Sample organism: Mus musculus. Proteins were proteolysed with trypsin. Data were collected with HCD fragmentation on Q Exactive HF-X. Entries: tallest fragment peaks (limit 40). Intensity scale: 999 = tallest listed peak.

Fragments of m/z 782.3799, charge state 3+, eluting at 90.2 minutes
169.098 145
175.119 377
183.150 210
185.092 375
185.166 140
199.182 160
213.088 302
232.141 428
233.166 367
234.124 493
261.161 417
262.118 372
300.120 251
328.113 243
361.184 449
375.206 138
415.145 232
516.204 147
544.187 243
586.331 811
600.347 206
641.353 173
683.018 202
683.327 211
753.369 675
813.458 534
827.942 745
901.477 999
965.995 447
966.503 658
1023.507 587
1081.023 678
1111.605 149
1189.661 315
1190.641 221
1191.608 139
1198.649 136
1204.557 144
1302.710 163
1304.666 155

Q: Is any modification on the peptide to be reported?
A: No, there is none to report.

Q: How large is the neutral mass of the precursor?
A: The m/z less the proton mass (1.00728), all multiplied by 3, is 2344.118 Da.

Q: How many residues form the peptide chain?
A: Length: 19 residues.

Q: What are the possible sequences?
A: SPDDEFMNKLIYFLRDEGR (confident)

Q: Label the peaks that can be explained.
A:
901.477	y14(2+)
827.942	y13(2+)
1081.023	y17(2+)
753.369	y18(3+)
966.503	y15(2+) isotope
1023.507	y16(2+)
361.184	y3
965.995	y15(2+)
232.141	y2
261.161	internal FL
175.119	y1
185.092	b2
233.166	internal FL-28
213.088	internal PD
300.120	b3
328.113	internal PDD
544.187	b5
415.145	b4
641.353	y10(2+)